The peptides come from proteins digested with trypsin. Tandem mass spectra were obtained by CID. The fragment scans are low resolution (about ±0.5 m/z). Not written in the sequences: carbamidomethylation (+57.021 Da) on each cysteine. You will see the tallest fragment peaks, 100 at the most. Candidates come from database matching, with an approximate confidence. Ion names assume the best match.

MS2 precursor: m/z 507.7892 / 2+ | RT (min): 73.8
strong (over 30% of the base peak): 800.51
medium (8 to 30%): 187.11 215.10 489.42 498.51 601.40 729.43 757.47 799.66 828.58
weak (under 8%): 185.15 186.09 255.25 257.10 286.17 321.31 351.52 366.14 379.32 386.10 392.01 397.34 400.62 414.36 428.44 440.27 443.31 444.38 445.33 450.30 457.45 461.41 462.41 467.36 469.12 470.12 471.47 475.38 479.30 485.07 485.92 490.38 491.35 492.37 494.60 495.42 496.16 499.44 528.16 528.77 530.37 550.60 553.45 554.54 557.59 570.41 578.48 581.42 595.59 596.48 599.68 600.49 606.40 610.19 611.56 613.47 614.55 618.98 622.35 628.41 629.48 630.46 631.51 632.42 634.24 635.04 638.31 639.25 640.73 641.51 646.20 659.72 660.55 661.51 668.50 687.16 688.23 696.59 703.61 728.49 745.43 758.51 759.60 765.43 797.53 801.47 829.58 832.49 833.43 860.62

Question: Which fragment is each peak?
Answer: y4 530.37 | y5 +A 601.40 | y6 +Q 729.43 | y7 +A 800.51 | b2 +TI 215.10 | b3 +A 286.17 | b4 +Q 414.36 | b4-NH3 397.34 | b5-H2O 467.36 | a2 187.11 | y7 isotope 801.47

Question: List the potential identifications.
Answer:
1) TIAQAFLDK(+8.01) (confidence 99%)